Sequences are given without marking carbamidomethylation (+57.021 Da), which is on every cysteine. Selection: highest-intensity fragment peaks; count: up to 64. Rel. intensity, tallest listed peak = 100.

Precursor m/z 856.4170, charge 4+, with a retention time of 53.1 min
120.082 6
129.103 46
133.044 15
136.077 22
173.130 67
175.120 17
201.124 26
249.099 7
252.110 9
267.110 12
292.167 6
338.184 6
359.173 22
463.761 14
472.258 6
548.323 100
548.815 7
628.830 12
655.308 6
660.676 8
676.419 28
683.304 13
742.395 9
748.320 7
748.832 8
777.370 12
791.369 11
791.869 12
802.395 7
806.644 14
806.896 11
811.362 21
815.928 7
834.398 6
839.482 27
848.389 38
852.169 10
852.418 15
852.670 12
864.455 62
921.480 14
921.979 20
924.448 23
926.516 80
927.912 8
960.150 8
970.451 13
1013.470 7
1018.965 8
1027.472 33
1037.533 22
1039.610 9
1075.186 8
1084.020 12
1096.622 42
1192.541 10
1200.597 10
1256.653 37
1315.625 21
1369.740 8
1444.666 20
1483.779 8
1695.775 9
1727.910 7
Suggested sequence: SLTDEHQLLYDEHNPFNICGISYKPIYR 0.99
Monoisotopic mass: 3421.6401 Da
Error: -0.4 ppm
Matched intensity: 87%
Bond coverage: 22 of 27
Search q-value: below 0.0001
Protein's organism: Trichoplusia ni
Neutral mass: 3421.639 Da
Order not shown by the fragments: S1-L2, T3-H6, P25-I26
Assignments: imm. F (120.082) | imm. C(cam) (133.044) | imm. Y (136.077) | a2 (173.130) | y1 (175.120) | b2 (201.124) | internal-EH-H2O (249.099) | internal-HN (252.110) | internal-EH (267.110) | internal-YK (292.167) | y2 (338.184) | internal-NPF (359.173) | y7 2+ (463.761) | internal-PFNI (472.258) | y4 (548.323) | y9 2+ (548.815) | y10 2+ (628.830) | a6 (655.308) | y5 (676.419) | b6 (683.304) | y12 2+ (742.395) | b13 2+ (791.369) | b13 2+ iso1 (791.869) | b7 (811.362) | y13 2+ (815.928) | y6 (839.482) | b14 2+ (848.389) | precursor-NH3 4+ (852.169) | precursor-NH3 4+ iso1 (852.418) | precursor-NH3 4+ iso2 (852.670) | y14 2+ (864.455) | y15 2+ (921.480) | y15 2+ iso1 (921.979) | b8 (924.448) | y7 (926.516) | b16 2+ (970.451) | b17-NH3 2+ (1018.965) | b17 2+ (1027.472) | b9 (1037.533) | y8 (1039.610) | b18 2+ (1084.020) | y9 (1096.622) | b20 2+ (1192.541) | b10 (1200.597) | y10 (1256.653) | b11 (1315.625) | y11 (1369.740) | b12 (1444.666) | y12 (1483.779) | b14 (1695.775) | y14 (1727.910)

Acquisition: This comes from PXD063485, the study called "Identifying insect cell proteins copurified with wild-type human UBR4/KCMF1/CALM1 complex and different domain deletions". Sample: Trichoplusia ni. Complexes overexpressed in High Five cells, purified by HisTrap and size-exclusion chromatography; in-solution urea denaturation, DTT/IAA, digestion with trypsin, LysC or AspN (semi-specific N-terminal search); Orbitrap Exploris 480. Sample conditions: strain: High Five cells; material: purified recombinant human UBR4/KCMF1/CALM1 complex with copurified insect proteins; extract: HisTrap affinity and size-exclusion purification. Protease for the digest: trypsin. The mass spectrometer used was Orbitrap Exploris 480, with HCD as the fragmentation method.